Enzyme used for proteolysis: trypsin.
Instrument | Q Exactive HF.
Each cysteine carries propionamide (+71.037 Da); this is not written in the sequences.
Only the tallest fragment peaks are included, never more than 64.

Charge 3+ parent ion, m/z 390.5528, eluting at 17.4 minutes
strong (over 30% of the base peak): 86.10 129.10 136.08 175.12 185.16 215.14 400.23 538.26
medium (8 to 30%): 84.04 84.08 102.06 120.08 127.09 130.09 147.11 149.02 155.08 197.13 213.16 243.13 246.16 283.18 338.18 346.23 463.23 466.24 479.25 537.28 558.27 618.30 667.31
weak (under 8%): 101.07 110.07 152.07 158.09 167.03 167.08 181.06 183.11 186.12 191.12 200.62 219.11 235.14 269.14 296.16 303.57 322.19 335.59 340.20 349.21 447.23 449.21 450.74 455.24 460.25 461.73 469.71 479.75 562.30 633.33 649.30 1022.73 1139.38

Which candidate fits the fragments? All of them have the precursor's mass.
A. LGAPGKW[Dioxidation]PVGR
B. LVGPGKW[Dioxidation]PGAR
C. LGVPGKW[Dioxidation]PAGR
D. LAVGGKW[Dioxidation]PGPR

Choice B (LVGPGKW[Dioxidation]PGAR). Per candidate, the matched b and y ions number 1 for A, 8 for B, 5 for C and 1 for D.

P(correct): 90%
Peaks accounted for: 175.12 (y1), 246.16 (y2), 400.23 (y4), 200.62 (y4(2+)), 618.30 (y5), 450.74 (y8(2+)), 479.25 (y9(2+)), 213.16 (b2), 158.09 (y1-17), 185.16 (a2), 283.18 (internal PGK), 340.20 (internal GPGK), 84.08 (imm(K-17)), 86.10 (imm(L/I))